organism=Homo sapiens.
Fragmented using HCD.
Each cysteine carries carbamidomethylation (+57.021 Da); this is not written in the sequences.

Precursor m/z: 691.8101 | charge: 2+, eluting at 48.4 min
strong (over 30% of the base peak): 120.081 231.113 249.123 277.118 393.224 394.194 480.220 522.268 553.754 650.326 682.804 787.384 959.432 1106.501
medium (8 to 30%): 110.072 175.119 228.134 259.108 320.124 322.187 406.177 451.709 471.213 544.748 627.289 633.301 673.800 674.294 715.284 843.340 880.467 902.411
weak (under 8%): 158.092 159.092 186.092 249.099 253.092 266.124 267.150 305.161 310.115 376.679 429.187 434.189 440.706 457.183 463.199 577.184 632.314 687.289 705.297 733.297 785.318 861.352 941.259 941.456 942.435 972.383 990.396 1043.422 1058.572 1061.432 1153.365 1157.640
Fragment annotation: y1 (175.119), y2 (322.187), y3 (393.224), y4 (522.268), y5 (650.326), y6 (787.384), y6 2+ (394.194), y7 (902.411), y7 2+ (451.709), y8 (959.432), y8 2+ (480.220), y9 (1106.501), y9 2+ (553.754), y10 2+ (627.289), b2 (277.118), b6 (733.297), b7 (861.352), b8 (990.396), b9 (1061.432), y1-NH3 (158.092), y2-NH3 (305.161), y5-H2O (632.314), y5-NH3 (633.301), y8-H2O 2+ (471.213), y9-H2O 2+ (544.748), b2-H2O (259.108), b3-H2O (406.177), b4-H2O (463.199), b6-H2O (715.284), b7-H2O (843.340), b8-H2O (972.383), b9-H2O (1043.422), a2 (249.123), a6 (705.297), parent-H2O 2+ (682.804), int DH (253.092), int HQ (266.124), int GDH (310.115), int FGD (320.124), int FGDH (457.183), imm H (110.072), imm F (120.081)
Ranked matches:
* EFFGDHQEAFR (99%)
Elemental formula: C63H83N17O19; Calculated mass: 1381.6051 Da; Precursor error: +0.4 ppm; Explained intensity: 86%